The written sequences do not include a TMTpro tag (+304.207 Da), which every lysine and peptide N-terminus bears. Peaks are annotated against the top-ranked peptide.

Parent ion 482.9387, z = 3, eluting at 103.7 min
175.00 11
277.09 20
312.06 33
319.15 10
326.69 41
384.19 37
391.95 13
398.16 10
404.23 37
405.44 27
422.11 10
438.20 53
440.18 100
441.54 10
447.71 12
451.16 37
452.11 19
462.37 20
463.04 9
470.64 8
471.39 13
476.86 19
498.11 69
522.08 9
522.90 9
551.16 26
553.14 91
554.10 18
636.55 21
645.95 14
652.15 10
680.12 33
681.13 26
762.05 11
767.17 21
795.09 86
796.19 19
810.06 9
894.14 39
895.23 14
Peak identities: 175.00: y1; 312.06: y2; 440.18: y3; 553.14: y4; 277.09: y4^2; 326.69: y5^2; 767.17: y6; 384.19: y6^2; 522.08: y8^2; 404.23: b1; 551.16: b2; 680.12: b3; 795.09: b4; 398.16: b4^2; 894.14: b5; 447.71: b5^2; 636.55: b8^2; 422.11: y3-18; 652.15: y5 or a3; 476.86: prec-18^3; 554.10: y4 iso1; 796.19: b4 iso1; 895.23: b5 iso1
ID: VFEDVIQHR (0.99)
Mods: only the fixed ones; Matched intensity: 67%; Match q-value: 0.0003; Observed mass: 1445.794 Da; Order taken from the database: none

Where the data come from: Origin (species): Bacillus phage SPO1. Experimental condition: material: phage-infected cell lysate; extract: soluble protein after heat treatment (PISA); multiplexed conditions: buffer control, 3′3′-cGAMP 200 µM, 3′3′-cGG 200 µM; heat gradient 48–58 °C. Proteins were subjected to digestion with trypsin. Spectra were recorded on Orbitrap Eclipse using CID fragmentation. Expect fragment mass errors of up to 0.5 m/z.